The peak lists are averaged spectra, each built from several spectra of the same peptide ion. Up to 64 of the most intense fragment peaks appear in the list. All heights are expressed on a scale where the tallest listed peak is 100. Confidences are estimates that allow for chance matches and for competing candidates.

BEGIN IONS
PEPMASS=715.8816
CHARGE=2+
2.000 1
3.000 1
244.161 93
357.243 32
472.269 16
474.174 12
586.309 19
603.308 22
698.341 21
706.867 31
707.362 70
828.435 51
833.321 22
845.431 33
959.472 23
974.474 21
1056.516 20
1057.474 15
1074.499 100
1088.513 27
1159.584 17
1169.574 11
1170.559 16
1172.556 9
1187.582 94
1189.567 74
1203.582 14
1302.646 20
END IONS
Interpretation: KLTNEEIMDIPK
P(correct): 99%
Calculated monoisotopic mass: 1429.7487 Da | Share of listed intensity explained: 90% | Bond coverage: 9 of 11 | Residues the ladder does not order: E6-I7, P11-K12
Labelled peaks: y2 = 244.161; y3 = 357.243; y4 = 472.269; int(TNEE) = 474.174; b5 = 586.309; y5 = 603.308; precursor-H2O++ = 706.867; precursor-NH3++ = 707.362; b7 = 828.435; y7 = 845.431; b8 = 959.472; y8 = 974.474; b9-NH3 = 1057.474; b9 = 1074.499; y9 = 1088.513; a10 = 1159.584; b10-H2O = 1169.574; b10-NH3 = 1170.559; b10 = 1187.582; y10 = 1189.567; y11 = 1302.646

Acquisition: The biological source of the sample is Zea mays. Ions fragmented via CID.